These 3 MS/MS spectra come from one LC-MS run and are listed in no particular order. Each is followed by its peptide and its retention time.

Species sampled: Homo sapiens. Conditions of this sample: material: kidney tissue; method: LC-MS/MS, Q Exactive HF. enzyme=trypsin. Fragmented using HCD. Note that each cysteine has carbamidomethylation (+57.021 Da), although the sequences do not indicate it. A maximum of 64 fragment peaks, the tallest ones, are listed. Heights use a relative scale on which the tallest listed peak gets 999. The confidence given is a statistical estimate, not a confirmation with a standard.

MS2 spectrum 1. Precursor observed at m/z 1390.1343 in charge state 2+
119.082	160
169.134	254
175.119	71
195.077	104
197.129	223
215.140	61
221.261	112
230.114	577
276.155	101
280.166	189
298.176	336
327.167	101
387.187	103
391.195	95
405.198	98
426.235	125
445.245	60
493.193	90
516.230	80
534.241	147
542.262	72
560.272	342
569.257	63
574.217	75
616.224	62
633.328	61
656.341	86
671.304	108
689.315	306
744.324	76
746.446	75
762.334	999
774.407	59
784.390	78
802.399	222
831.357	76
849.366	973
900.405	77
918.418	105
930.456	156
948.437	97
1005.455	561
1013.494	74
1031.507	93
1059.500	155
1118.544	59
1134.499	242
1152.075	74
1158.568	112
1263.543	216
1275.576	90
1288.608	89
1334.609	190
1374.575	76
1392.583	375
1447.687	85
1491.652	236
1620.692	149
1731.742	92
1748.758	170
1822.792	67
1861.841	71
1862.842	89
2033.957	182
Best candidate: TQPVTFDEIQEVEEEGVSPMEEEK [very high, 99%]
Assignments: 169.134 internal-PV-CO; 197.129 internal-PV; 230.114 b_2; 276.155 y_2; 280.166 internal-PVT-H2O; 298.176 internal-PVT; 327.167 b_3; 387.187 y_3-H2O; 405.198 y_3; 426.235 b_4; 445.245 internal-PVTF; 493.193 internal-TFDE; 516.230 y_4-H2O; 534.241 y_4; 560.272 internal-PVTFD; 656.341 b_6-H2O; 689.315 internal-PVTFDE; 744.324 y_6-H2O; 762.334 y_6; 831.357 y_7-H2O; 849.366 y_7; 900.405 b_8-H2O; 918.418 b_8; 948.437 y_8; 1005.455 y_9; 1013.494 b_9-H2O; 1031.507 b_9; 1134.499 y_10; 1263.543 y_11; 1275.576 y_22++; 1288.608 b_11; 1374.575 y_12-H2O; 1392.583 y_12; 1491.652 y_13; 1620.692 y_14; 1731.742 y_15-NH3; 1748.758 y_15; 1861.841 y_16; 1862.842 y_16 M+1
Recorded at 80.6 min

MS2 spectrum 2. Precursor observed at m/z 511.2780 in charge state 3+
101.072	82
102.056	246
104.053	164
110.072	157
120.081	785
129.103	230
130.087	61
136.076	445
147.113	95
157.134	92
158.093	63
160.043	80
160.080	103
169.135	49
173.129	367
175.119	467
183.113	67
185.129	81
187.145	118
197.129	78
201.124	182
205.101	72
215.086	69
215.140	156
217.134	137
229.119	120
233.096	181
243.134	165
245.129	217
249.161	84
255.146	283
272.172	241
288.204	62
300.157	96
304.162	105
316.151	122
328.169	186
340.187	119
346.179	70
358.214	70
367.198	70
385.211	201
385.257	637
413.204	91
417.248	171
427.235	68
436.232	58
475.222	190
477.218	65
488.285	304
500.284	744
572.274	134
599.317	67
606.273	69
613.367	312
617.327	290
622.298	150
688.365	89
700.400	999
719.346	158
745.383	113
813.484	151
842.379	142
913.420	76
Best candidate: MTIEPFISLDLPR [very high, 99%]
Assignments: 102.056 imm. E; 104.053 imm. M; 120.081 imm. F; 158.093 y_1-NH3; 173.129 internal-IS-CO; 175.119 y_1; 183.113 internal-IS-H2O; 187.145 internal-TI-CO; 197.129 internal-TI-H2O; 201.124 internal-IS; 205.101 a_2; 215.086 b_2-H2O; 215.140 internal-TI; 217.134 internal-PF-CO; 229.119 internal-LD; 233.096 b_2; 243.134 internal-IE; 245.129 internal-PF; 255.146 y_2-NH3; 272.172 y_2; 316.151 internal-SLD; 328.169 b_3-H2O; 340.187 internal-IEP; 346.179 b_3; 358.214 internal-PFI; 385.257 y_3; 475.222 b_4; 500.284 y_4; 572.274 b_5; 613.367 y_5; 700.400 y_6; 719.346 b_6; 813.484 y_7
Recorded at 96.7 min

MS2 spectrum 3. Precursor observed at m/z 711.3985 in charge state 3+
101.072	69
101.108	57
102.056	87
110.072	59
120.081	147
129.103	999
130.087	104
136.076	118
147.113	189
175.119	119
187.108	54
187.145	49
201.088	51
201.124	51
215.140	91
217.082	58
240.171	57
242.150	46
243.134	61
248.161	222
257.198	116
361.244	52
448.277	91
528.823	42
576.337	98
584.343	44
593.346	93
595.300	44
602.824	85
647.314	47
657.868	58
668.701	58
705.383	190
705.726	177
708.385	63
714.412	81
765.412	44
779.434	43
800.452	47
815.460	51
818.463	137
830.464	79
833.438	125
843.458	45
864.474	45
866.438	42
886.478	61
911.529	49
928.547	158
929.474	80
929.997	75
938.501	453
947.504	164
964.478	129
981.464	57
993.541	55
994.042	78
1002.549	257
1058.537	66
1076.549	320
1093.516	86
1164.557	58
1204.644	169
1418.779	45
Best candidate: KKSEIQTLKEEIEQSLTK [very high, 99%]
Assignments: 101.072 imm. Q; 101.108 a_1; 102.056 imm. E; 129.103 b_2++; 130.087 y_1-NH3; 147.113 y_1; 187.145 internal-TL-CO; 201.124 internal-SL; 215.140 internal-TL; 217.082 internal-SE; 240.171 b_2-NH3; 242.150 internal-IQ; 243.134 internal-EI; 248.161 y_2; 257.198 b_2; 361.244 y_3; 448.277 y_4; 528.823 b_9++; 576.337 y_5; 584.343 b_10-H2O++; 593.346 b_10++; 602.824 y_10++; 657.868 b_11++; 668.701 y_17+++; 705.383 y_6; 705.726 precursor-NH3+++; 714.412 b_6; 765.412 y_13-NH3++; 800.452 y_7-H2O; 815.460 b_7; 818.463 y_7; 830.464 y_14++; 886.478 b_15++; 911.529 b_8-NH3; 928.547 b_8; 938.501 y_16++; 947.504 y_8; 993.541 b_17++; 994.042 y_17-NH3++; 1002.549 y_17++; 1058.537 y_9-H2O; 1076.549 y_9; 1204.644 y_10; 1418.779 y_12
Recorded at 75.3 min